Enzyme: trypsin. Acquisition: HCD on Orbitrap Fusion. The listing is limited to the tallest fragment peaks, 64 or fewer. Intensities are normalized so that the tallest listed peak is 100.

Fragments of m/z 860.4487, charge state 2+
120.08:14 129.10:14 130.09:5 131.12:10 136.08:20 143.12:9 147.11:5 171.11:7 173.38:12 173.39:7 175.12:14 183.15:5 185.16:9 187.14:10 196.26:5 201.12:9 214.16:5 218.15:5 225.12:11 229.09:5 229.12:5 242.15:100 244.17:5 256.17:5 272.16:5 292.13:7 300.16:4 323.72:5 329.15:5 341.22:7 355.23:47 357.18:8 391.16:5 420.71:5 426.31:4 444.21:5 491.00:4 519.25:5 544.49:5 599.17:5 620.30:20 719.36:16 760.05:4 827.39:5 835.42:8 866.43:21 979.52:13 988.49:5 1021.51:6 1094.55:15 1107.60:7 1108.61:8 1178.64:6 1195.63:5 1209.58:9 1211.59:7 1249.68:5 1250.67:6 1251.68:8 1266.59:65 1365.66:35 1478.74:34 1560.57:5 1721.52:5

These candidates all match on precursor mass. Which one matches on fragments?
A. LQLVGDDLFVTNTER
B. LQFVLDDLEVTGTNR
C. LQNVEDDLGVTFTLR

The answer is A.

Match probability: 0.99
Fragment ions: 175.12 = y(1), 519.25 = y(4), 620.30 = y(5), 719.36 = y(6), 866.43 = y(7), 979.52 = y(8), 1094.55 = y(9), 1209.58 = y(10), 1266.59 = y(11), 1365.66 = y(12), 1478.74 = y(13), 242.15 = b(2), 355.23 = b(3), 225.12 = b(2)-NH3, 214.16 = a(2), 201.12 = internal VT, 229.12 = internal DL, 341.22 = internal QLV, 120.08 = imm F